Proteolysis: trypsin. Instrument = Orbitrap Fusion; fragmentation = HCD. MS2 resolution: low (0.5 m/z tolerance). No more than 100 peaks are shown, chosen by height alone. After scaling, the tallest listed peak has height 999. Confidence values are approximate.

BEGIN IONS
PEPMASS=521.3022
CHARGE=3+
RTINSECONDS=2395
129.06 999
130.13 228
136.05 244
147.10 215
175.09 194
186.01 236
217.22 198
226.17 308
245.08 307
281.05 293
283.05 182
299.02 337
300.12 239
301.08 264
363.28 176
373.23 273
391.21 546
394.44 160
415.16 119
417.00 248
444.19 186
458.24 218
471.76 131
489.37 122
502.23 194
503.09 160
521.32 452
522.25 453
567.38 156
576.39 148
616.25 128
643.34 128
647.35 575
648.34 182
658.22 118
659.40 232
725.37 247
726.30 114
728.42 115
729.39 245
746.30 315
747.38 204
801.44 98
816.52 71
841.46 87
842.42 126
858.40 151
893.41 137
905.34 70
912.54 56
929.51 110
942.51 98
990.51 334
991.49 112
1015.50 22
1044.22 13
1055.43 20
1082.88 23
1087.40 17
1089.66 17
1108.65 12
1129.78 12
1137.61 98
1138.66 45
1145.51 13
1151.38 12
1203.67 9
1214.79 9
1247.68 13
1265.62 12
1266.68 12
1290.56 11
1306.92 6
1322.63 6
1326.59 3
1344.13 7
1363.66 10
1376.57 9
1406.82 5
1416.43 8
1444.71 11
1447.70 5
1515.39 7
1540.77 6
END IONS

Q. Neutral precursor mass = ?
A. The neutral mass is 1560.885 Da, from (m/z − 1.00728) × 3.

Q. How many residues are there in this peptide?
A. It has 14 residues.

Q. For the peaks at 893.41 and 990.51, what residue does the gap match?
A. The two peaks differ by 97.10; this matches proline (P), residue mass 97.05.

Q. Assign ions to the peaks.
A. {"147.10": "y1 +K", "391.21": "y3 +PF", "576.39": "y5 +GQ", "647.35": "y6 +A", "746.30": "y7 +V", "893.41": "y8 +F", "990.51": "y9 +P", "1137.61": "y10 +F", "816.52": "b7", "458.24": "b8²⁺ +V", "129.06": "y1-H2O", "373.23": "y3-H2O", "502.23": "y4-NH3", "729.39": "y7-NH3", "1015.50": "a10", "648.34": "y6 iso1", "991.49": "y9 iso1", "1138.66": "y10 iso1"}

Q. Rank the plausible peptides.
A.
1. KAPKFPFVAGQPFK [0.99]